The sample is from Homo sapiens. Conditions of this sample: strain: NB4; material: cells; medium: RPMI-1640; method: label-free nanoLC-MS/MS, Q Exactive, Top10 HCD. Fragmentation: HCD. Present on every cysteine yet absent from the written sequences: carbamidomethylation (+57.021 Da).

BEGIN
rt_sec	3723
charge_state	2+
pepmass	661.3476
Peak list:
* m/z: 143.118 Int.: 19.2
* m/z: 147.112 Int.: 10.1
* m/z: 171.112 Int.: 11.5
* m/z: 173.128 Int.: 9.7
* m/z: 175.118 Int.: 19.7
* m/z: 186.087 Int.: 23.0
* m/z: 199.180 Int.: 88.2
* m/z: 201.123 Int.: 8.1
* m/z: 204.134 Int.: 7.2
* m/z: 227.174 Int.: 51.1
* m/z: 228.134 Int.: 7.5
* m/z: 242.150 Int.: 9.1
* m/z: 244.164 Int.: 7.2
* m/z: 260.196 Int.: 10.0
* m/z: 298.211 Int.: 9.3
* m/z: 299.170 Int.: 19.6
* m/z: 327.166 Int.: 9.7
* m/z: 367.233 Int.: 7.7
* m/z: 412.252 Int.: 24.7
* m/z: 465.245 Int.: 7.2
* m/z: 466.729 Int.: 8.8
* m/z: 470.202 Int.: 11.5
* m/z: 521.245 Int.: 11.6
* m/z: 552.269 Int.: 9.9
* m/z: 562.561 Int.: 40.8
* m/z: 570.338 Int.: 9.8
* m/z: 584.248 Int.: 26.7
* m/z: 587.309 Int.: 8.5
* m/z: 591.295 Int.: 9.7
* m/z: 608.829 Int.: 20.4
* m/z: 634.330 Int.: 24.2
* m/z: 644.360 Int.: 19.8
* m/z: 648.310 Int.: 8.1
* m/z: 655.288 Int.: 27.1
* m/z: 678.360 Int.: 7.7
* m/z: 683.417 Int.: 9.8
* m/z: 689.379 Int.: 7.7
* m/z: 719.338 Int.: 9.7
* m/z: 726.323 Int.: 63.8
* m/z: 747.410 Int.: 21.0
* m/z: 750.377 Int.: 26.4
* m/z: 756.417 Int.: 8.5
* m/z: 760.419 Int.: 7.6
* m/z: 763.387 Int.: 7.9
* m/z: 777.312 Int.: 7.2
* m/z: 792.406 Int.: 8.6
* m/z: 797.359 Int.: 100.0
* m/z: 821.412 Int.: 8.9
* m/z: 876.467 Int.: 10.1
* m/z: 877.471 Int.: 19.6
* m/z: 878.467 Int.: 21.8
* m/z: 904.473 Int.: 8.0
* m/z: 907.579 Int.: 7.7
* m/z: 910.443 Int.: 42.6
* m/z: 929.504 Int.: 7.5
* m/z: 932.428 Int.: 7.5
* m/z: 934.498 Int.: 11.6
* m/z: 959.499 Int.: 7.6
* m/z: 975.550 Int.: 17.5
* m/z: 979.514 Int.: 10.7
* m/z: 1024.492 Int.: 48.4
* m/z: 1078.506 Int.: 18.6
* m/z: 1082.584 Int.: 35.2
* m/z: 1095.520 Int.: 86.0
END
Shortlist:
1. LIANLAAANCYK (0.99)
PTMs: only the fixed ones | Formula: C58H96N16O17S | Calculated monoisotopic mass: 1320.6860 Da | Precursor error: -4.1 ppm | Protein match: Adenosine kinase (ADK, P55263) | Protein positions: 151-162 | Residues whose order the peaks leave open: C10-Y11
Fragment annotation: {"797.36": "y(7)", "199.18": "a(2)", "1095.52": "y(10)", "726.32": "y(6)", "227.17": "b(2)", "1024.49": "y(9)", "910.44": "y(8)", "655.29": "y(5)", "584.25": "y(4)", "412.25": "b(4)", "186.09": "internal-AN", "299.17": "internal-IAN", "1078.51": "y(10)-NH3", "470.20": "y(3)", "147.11": "y(1)", "298.21": "b(3)", "228.13": "internal-NL"}
Probable second peptide in the scan: HLLEGQNASVLAYGPTGAGK (3+), giving y(2) 204.13, y(7) 587.31, b(6) 678.36, y(8) 750.38, y(9) 821.41, y(10) 934.50